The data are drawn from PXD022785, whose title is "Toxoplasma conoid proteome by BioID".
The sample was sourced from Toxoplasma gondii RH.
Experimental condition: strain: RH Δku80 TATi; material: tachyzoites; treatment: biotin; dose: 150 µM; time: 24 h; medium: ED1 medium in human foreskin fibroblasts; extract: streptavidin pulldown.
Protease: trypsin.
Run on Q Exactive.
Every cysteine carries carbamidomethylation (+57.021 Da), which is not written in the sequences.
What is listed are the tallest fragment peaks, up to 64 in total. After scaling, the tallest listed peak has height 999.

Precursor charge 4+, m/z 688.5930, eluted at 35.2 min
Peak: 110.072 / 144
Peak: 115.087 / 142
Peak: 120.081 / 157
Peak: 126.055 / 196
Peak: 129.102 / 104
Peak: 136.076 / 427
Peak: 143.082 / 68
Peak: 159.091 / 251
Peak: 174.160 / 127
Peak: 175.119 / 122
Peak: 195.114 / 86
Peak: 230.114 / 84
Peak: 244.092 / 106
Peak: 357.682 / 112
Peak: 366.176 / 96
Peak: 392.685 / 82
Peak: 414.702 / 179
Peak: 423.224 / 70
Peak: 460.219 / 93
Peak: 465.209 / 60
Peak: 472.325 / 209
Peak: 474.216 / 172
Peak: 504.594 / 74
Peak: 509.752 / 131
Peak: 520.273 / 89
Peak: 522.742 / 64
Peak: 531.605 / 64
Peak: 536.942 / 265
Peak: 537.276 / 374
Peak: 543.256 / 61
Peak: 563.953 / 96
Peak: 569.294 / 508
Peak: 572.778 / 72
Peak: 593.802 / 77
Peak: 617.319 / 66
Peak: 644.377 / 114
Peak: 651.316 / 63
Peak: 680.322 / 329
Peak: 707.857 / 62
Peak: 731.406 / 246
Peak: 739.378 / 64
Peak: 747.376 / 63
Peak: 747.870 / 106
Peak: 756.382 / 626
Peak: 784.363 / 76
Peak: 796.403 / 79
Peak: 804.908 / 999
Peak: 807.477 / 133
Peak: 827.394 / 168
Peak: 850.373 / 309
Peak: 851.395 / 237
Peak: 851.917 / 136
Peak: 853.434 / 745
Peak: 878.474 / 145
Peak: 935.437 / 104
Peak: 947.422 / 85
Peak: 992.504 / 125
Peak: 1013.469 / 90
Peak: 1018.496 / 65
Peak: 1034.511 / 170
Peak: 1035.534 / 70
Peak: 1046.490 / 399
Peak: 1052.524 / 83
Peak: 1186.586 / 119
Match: GSYLEHYPVPPPLDGHNFSGDALLR - high
Molecular formula: C126H183N33O37
Theoretical neutral mass: 2750.3453 Da
Precursor error: -0.9 ppm
Cleavages seen: 14 of 24
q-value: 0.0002
Neutral mass: 2750.343 Da
Residues whose order the peaks leave open: G1-Y7, G15-N17, G20-D21
Peak assignments: 110.072 imm(H), 120.081 imm(F), 136.076 imm(Y), 175.119 y1, 195.114 int(PP), 244.092 int(GDA), 423.224 int(PPLD), 465.209 b8-H2O++, 472.325 y4, 474.216 b8++, 504.594 y14+++, 520.273 int(PPPLD), 536.942 y15+++, 537.276 y15+++ iso1, 543.256 int(YLEH), 569.294 y16+++, 593.802 y11++, 644.377 y6, 651.316 y12++, 707.857 y13++, 731.406 y7, 747.376 y14-H2O++, 747.870 y14-NH3++, 756.382 y14++, 784.363 b22+++, 796.403 y15-NH3++, 804.908 y15++, 850.373 b7, 853.434 y16++, 878.474 y8, 947.422 b8, 1018.496 a9, 1046.490 b9, 1186.586 y11
Apparently also in the isolation window: ESVIMHAGQVWFPDSAYK, 3+, precursor 689.00. Ions: 680.322 y6, 827.394 y7, 1013.469 y8, 1052.524 b10